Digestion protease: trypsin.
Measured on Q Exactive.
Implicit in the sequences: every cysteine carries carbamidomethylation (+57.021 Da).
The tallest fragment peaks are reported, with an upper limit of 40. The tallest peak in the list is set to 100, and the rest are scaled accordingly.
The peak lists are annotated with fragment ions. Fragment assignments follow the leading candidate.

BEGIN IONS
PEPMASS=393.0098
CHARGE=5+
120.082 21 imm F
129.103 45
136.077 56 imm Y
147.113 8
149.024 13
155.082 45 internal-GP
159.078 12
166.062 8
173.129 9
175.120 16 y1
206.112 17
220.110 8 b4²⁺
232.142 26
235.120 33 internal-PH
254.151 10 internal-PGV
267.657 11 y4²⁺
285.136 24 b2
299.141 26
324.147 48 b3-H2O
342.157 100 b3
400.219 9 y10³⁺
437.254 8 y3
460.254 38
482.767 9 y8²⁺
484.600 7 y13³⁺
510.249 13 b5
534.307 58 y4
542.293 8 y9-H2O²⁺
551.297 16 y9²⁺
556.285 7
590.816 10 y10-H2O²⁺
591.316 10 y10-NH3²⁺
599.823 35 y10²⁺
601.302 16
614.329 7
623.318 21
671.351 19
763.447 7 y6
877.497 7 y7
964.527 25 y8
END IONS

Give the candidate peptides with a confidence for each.
HFGPAPGVPHSNTKPYVR
Probability: 99%
Could also be: -

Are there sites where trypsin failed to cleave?
Missed sites: 0.

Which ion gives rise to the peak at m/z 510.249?
m/z: 510.249 | Ion: b5 | Description: the first 5 residues (HFGPA), charge 1+